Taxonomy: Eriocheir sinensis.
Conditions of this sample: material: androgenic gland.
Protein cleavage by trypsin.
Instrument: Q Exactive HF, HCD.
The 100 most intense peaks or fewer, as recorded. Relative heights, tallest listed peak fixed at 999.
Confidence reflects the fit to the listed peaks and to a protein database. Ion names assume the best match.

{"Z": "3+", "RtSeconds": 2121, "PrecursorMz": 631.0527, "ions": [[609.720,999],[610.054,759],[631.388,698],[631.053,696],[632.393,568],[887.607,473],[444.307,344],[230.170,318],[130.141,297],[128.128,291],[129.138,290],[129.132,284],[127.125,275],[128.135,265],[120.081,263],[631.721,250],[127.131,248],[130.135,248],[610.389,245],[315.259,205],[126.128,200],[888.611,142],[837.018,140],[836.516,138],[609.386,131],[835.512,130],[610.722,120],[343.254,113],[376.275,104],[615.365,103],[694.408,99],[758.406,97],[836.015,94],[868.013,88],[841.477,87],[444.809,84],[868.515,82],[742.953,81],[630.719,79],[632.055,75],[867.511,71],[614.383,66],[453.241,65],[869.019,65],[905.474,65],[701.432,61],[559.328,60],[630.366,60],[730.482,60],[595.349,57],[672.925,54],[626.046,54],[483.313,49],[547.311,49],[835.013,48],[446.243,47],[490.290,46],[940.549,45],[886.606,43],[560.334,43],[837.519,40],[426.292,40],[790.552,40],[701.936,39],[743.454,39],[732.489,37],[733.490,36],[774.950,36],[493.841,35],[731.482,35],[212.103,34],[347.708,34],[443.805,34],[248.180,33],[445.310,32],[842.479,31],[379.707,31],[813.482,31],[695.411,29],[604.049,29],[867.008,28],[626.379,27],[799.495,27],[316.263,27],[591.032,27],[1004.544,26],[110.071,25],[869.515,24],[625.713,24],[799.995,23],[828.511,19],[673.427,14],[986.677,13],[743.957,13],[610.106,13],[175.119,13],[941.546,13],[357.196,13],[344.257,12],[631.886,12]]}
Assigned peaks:
immonium F	120.081
reporter	126.128
reporter	127.125
reporter	127.131
reporter	128.128
reporter	128.135
reporter	129.132
reporter	129.138
reporter	130.135
reporter	130.141
intact tag	230.170
a1	315.259
a1 isotope	316.263
b1	343.254
b1 isotope	344.257
y1	376.275
b2-CH4SO	426.292
y4 2+	444.307
y4 2+ isotope	444.809
y4 2+ 2nd isotope	445.310
b3-CH4SO	483.313
b2	490.290
y5 2+	493.841
b3	547.311
parent-CH4SO 3+	609.720
parent-CH4SO 3+ isotope	610.054
parent-CH4SO 3+ 2nd isotope	610.389
parent-CH4SO 3+ 3rd isotope	610.722
parent 3+	631.053
parent 3+ isotope	631.388
parent 3+ 2nd isotope	631.721
parent 3+ 3rd isotope	632.055
y8 2+	672.925
y8 2+ isotope	673.427
b5-CH4SO	694.408
b5-CH4SO isotope	695.411
y9 2+	701.432
y9 2+ isotope	701.936
y10-CH4SO 2+	742.953
y10-CH4SO 2+ isotope	743.454
y10-CH4SO 2+ 2nd isotope	743.957
b5	758.406
y10 2+	774.950
y3	790.552
b6-CH4SO	841.477
b6-CH4SO isotope	842.479
y4	887.607
y4 isotope	888.611
b6	905.474
b7-CH4SO	940.549
b7-CH4SO isotope	941.546
y5	986.677
b7	1004.544
Peptide call: [TMT6plex]-IM[Oxidation]GPNFVPGK[TMT6plex]K[TMT6plex], 99%
Modifications: a TMT 6/10/11-plex tag on the N-terminus, oxidation on M2, a TMT 6/10/11-plex tag on K10 and a TMT 6/10/11-plex tag on K11; Molecular formula: C79[13C]12H150N17[15N]3O20S; Mass error: -0.4 ppm; Bond coverage: 8 of 10; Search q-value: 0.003; From protein: Elongation factor 2 (EF2, I0CF14); Position in protein: 415-425; Neutral mass: 1890.136 Da; Residues whose order the peaks leave open: P4-N5, G9-K10